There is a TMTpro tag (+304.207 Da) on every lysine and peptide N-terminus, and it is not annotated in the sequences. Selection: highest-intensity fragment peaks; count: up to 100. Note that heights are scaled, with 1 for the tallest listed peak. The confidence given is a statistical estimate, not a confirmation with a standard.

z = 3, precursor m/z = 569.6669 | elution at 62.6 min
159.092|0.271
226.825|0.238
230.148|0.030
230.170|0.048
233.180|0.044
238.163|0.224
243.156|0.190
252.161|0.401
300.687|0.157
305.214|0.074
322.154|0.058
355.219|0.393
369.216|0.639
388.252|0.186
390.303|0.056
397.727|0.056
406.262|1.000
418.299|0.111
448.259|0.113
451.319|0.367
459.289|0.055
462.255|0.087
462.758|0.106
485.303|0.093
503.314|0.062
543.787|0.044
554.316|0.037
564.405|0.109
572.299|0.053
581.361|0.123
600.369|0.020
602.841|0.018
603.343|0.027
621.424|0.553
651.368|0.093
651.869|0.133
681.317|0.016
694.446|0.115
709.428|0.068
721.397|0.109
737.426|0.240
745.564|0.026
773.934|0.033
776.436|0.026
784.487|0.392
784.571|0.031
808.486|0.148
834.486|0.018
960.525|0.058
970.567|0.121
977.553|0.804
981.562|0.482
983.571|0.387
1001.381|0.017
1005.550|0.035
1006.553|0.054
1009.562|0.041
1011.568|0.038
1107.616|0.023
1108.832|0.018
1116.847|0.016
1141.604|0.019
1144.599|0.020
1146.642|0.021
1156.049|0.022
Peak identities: 451.319 y1; 564.405 y2; 621.424 y3; 784.487 y4; 970.567 y5; 1107.616 y6; 554.316 y6²⁺; 602.841 y7²⁺; 651.368 y8²⁺; 406.262 b1; 503.314 b2; 600.369 b3; 737.426 b4; 369.216 b4²⁺; 462.255 b5²⁺; 543.787 b6²⁺; 572.299 b7²⁺; 485.303 b2-H2O; 709.428 a4; 681.317 internal PPHWY; 159.092 immonium W; 305.214 cleaved tag; 603.343 y7²⁺ 13C; 651.869 y8²⁺ 13C
Top candidate: TPPHWYGLK
Certainty: 99%
Close rivals: nothing close
Modifications: only the fixed ones | Theoretical neutral mass: 1705.9801 Da | Error: -0.7 ppm

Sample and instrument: Species of origin: Bdellovibrio bacteriovorus HD100. Sample details: strain: HD100 and K-12 MG1655; material: cell pellet; genotype: wild type; medium: Ca/HEPES buffer. The protease here was trypsin. Which instrument? Orbitrap Fusion Lumos.